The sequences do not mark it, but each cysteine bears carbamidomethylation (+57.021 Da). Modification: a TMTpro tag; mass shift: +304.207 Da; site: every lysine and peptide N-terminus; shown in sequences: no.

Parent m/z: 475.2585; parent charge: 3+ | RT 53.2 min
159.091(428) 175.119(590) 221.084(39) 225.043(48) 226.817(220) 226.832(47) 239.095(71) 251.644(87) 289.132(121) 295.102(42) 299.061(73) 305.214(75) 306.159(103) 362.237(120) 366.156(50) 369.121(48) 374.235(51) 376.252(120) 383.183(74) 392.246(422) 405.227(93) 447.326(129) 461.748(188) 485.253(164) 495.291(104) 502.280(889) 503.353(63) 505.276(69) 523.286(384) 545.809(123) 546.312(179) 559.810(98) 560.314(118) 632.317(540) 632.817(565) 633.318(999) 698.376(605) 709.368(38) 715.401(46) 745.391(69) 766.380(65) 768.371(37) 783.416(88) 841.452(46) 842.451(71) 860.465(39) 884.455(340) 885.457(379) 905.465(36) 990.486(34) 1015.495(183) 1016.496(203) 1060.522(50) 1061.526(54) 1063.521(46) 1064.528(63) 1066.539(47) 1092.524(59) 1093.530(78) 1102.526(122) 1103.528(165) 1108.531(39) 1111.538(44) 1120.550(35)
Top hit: SMWGRPVMR - 0.99
Precursor error: -0.9 ppm; Explained intensity: 55%; Bond coverage: 8 of 8; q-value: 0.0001; Protein match: Maltoporin (lamB, Q6MNL8); Location: 397-405; Taxon: Bdellovibrio bacteriovorus; Residues whose order the peaks leave open: none
Peaks accounted for: 159.091 imm W, 175.119 y1, 251.644 y4 2+, 289.132 y2-NH3, 305.214 tag ion, 306.159 y2, 392.246 b1, 405.227 y3, 461.748 b5 2+, 485.253 y4-NH3, 495.291 a2, 502.280 y4, 505.276 b2-H2O, 523.286 b2, 559.810 b7 2+, 560.314 b7 2+ iso1, 698.376 y6-NH3, 709.368 b3, 715.401 y6, 766.380 b4, 884.455 y7-NH3, 885.457 y7-NH3 iso1, 905.465 b5-NH3, 1015.495 y8-NH3, 1016.496 y8-NH3 iso1

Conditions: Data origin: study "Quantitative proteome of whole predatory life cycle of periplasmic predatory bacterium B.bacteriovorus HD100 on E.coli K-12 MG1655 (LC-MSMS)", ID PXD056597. The specimen is from Bdellovibrio bacteriovorus HD100. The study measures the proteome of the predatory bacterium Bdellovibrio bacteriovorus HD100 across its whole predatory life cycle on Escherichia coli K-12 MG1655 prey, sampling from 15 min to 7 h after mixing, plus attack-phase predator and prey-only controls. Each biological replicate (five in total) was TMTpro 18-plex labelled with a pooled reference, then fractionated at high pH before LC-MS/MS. Recorded for this sample: strain: HD100 and K-12 MG1655; material: cell pellet; genotype: wild type; medium: Ca/HEPES buffer. The peptides come from proteins digested with trypsin. MS instrument: Orbitrap Fusion Lumos.